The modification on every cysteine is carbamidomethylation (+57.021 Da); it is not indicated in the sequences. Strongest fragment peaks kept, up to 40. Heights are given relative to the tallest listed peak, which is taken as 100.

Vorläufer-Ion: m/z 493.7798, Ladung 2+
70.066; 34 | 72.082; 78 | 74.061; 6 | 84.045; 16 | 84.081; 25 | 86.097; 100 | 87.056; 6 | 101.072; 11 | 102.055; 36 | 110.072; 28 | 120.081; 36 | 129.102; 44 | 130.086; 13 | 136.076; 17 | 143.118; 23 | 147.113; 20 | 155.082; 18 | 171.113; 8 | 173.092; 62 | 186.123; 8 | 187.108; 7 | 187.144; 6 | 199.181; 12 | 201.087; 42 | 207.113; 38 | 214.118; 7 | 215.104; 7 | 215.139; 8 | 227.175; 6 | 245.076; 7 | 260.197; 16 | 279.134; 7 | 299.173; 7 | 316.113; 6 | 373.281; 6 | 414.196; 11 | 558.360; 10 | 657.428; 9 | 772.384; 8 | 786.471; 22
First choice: AEEVNAILK - confident, 99%
Modified residues: none; Calculated mass: 985.5444 Da; Precursor mass error: +0.6 ppm; Share of listed intensity explained: 67%; Cleavages seen: 6 of 8; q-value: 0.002; Measured neutral mass: 985.545 Da; Specificity: one end was not made by the enzyme
Assigned peaks:
147.11	y1
260.20	y2
373.28	y3
558.36	y5
657.43	y6
786.47	y7
201.09	b2
129.10	y1-H2O
130.09	y1-NH3
173.09	a2
186.12	internal VN-CO
199.18	internal IL-CO
214.12	internal VN
227.18	internal IL
299.17	internal NAI
414.20	internal EVNA
72.08	immonium V
84.05	immonium E-H2O
84.08	immonium K-NH3
86.10	immonium L/I
87.06	immonium N
102.06	immonium E

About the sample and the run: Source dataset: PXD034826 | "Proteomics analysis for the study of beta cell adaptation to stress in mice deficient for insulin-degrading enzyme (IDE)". Sampled organism(s): Mus musculus. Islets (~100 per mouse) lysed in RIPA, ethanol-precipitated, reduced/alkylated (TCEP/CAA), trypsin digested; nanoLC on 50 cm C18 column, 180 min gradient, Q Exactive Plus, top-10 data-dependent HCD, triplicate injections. The sample: strain: NOD; material: pancreatic islets. The digest was prepared with trypsin. Fragment peaks have been charge-reduced to 1+ wherever their charge could be determined.